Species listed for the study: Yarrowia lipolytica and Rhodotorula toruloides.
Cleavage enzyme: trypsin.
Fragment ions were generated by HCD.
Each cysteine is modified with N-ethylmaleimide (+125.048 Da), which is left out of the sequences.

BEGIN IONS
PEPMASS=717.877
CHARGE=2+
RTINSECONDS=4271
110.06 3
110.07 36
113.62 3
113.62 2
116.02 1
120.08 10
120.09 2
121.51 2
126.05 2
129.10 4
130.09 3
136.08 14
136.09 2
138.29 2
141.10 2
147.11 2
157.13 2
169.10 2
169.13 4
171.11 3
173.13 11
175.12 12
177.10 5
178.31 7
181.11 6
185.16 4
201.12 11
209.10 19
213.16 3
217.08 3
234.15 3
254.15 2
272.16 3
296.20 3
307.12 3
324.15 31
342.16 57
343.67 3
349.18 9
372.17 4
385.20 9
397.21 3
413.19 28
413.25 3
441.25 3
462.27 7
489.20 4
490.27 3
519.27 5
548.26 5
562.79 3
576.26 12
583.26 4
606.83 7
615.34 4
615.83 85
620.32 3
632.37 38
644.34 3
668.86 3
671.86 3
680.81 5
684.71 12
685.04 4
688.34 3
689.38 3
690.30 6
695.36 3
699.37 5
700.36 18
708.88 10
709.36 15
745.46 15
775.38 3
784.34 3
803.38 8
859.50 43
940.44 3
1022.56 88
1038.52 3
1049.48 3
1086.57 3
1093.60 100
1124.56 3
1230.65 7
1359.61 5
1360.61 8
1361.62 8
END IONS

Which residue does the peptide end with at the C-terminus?
Arginine, i.e. R.

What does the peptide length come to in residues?
13 residues in total.

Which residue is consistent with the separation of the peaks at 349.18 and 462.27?
The difference is 113.09, which corresponds to leucine or isoleucine (L/I), residue mass 113.08.

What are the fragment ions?
ion	m/z
y1 +R	175.12
y3 +SS	349.18
y4 +L	462.27
y6 +GL	632.37
y7 +I	745.46
y8 +N	859.50
y9 +Y	1022.56
y10 +A	1093.60
y11(2+) +H	615.83
b3 +GFH	342.16
b4 +A	413.19
b5 +Y	576.26
b6 +N	690.30
b7 +I	803.38
b10 +GLL	1086.57
y6-NH3	615.34
y11-H2O(2+)	606.83
b3-H2O	324.15
a2	177.10
a4	385.20
a5	548.26
p-H2O(2+)	708.88
p-NH3(2+)	709.36
internal-IG	171.11
internal-LS-CO	173.13
internal-HA-CO	181.11
internal-LS	201.12
internal-HA	209.10
internal-HAY	372.17
Imm-H	110.07
Imm-F	120.08
Imm-Y	136.08

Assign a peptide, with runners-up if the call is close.
GFHAYNIGLLSSR (0.99)

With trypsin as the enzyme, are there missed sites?
No site was missed.